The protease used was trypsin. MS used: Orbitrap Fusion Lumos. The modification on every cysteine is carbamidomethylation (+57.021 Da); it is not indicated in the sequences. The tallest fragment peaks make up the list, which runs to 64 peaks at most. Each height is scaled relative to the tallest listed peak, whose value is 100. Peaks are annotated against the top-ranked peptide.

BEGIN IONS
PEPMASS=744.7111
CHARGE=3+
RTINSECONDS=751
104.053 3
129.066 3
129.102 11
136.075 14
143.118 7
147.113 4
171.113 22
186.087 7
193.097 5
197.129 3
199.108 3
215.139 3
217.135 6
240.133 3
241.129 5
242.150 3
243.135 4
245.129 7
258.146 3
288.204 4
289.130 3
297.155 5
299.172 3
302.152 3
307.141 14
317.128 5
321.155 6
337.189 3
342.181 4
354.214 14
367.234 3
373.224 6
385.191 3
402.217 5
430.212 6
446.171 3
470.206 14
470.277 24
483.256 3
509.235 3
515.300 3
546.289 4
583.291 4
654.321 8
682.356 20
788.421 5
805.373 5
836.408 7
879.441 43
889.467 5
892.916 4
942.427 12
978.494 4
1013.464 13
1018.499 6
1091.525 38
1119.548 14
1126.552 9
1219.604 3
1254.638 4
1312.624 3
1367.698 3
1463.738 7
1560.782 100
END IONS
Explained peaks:
y1 +K 147.11
y2 +C 307.14
y3 +Y 470.21
y4 +I 583.29
y5 +A 654.32
y7 +PQ 879.44
y9 +PD 1091.53
y10 +K 1219.60
y12 +PF 1463.74
y13 +P 1560.78
b2 +LG 171.11
b3 +A 242.15
b4 +G 299.17
b5 +M 430.21
y1-H2O 129.10
y2-H2O 289.13
y14-H2O²⁺ 836.41
a2 143.12
a5 402.22
int(GA) 129.07
int(GAG) 186.09
int(LE-CO) 215.14
int(PF-CO) 217.14
int(LE) 243.14
int(PF) 245.13
int(PQA) 297.16
int(GML) 302.15
int(GAGM) 317.13
int(PPF) 342.18
int(PFK) 373.22
int(PPFK) 470.28
int(PDPQA) 509.24
int(PPFKPD) 682.36
imm M 104.05
imm Y 136.08
Best hit: LGAGMLEPPFKPDPQAIYCK, 99%
PTMs: only the fixed ones | Theoretical neutral mass: 2231.1119 Da | Matched intensity: 73% | Bonds covered: 14 of 19 | Observed mass: 2231.111 Da | Order not shown by the fragments: L1-G2, L6-E7, P9-F10, P12-D13, P14-Q15